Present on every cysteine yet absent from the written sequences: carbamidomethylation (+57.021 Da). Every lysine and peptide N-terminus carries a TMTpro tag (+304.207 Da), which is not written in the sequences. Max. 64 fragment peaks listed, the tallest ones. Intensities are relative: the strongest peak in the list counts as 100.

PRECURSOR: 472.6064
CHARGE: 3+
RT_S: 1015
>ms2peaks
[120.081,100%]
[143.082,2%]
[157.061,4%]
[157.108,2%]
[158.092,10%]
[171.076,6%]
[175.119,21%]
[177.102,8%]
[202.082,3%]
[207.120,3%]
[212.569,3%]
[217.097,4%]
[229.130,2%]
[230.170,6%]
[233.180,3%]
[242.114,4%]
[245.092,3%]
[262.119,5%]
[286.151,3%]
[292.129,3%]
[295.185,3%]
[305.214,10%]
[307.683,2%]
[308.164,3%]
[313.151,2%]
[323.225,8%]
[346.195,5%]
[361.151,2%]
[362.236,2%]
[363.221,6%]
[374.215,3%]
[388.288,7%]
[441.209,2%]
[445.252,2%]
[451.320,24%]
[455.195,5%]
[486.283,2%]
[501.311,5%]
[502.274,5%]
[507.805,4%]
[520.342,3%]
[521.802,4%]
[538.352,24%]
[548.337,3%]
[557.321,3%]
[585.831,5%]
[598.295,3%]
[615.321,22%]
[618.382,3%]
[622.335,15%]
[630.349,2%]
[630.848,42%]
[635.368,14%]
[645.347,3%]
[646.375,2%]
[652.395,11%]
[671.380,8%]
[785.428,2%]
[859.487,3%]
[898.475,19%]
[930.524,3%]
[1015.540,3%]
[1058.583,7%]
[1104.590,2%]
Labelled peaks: 175.119: y1; 374.215: y4; 445.252: y5; 502.274: y6; 615.321: y7; 308.164: y7(2+); 785.428: y9; 898.475: y10; 362.236: b1; 486.283: b7(2+); 521.802: b8(2+); 557.321: b9(2+); 585.831: b10(2+); 157.108: y1-H2O; 158.092: y1-NH3; 229.130: y2-NH3; 286.151: y3-NH3; 598.295: y7-NH3; 501.311: b2-NH3; 307.683: b3-NH3(2+); 671.380: b4-NH3; 242.114: int. P(+15.99)GA; 313.151: int. P(+15.99)GAA; 441.209: int. P(+15.99)GAAGA; 305.214: cleaved tag
Sequences that fit:
1. GRP(+15.99)GLP(+15.99)GAAGAR - fairly confident
PTMs: oxidation on P3 and oxidation on P6 | Calculated monoisotopic mass: 1414.7966 Da | Precursor error: +0.6 ppm | Matched intensity: 29% | Cleavages seen: 10 of 11 | Precursor neutral mass: 1414.797 Da

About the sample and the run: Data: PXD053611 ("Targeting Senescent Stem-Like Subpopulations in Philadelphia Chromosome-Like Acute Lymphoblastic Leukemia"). The sample was prepared from Mus musculus. The study looks for mechanisms of therapeutic escape in CRLF2-rearranged Ph-like acute lymphoblastic leukemia patient-derived xenografts treated in vivo with the JAK inhibitor ruxolitinib. Leukemia cells harvested at five treatment timepoints from two xenograft models were combined in one TMT16 phosphoproteomics pool. The pool was fractionated, and each run is one fraction. Recorded for this sample: run type: fraction series; material: leukemia cells from xenograft; health: CRLF2-rearranged Ph-like B-cell acute lymphoblastic leukemia; treatment: ruxolitinib in vivo; extract: TiO2 phosphopeptide enrichment; mixed channels: ruxolitinib 0, 3, 7, 28, 56 days in two xenograft models; fraction: 13. Digestion enzyme: trypsin. Instrument = Q Exactive HF; fragmentation = HCD.